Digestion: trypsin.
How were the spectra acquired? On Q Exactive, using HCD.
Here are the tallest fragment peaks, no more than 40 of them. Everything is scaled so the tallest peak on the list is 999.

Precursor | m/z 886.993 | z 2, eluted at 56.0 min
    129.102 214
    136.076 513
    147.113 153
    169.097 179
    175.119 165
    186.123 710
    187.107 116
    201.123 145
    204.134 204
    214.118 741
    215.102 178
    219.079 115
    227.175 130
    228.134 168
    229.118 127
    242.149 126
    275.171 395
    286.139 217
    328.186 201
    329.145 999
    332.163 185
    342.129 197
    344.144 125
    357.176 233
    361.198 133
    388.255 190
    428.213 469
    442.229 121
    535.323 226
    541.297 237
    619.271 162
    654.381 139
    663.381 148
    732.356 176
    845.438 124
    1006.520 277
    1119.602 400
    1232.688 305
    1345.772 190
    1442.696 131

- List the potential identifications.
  {"NVDVLLIDDIQFIAGK": 0.99}

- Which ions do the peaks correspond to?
  y1-H2O at 129.10 | y1 at 147.11 | a2 at 186.12 | y2-NH3 at 187.11 | ID-CO internal at 201.12 | y2 at 204.13 | b2 at 214.12 | VD internal at 215.10 | LL internal at 227.18 | ID internal at 229.12 | IQ internal at 242.15 | y3 at 275.17 | DVL internal at 328.19 | b3 at 329.15 | IDD internal at 344.14 | DIQ internal at 357.18 | y4 at 388.26 | b4 at 428.21 | y5 at 535.32 | b5 at 541.30 | b6 at 654.38 | y6 at 663.38 | y9 at 1006.52 | y10 at 1119.60 | y11 at 1232.69 | y12 at 1345.77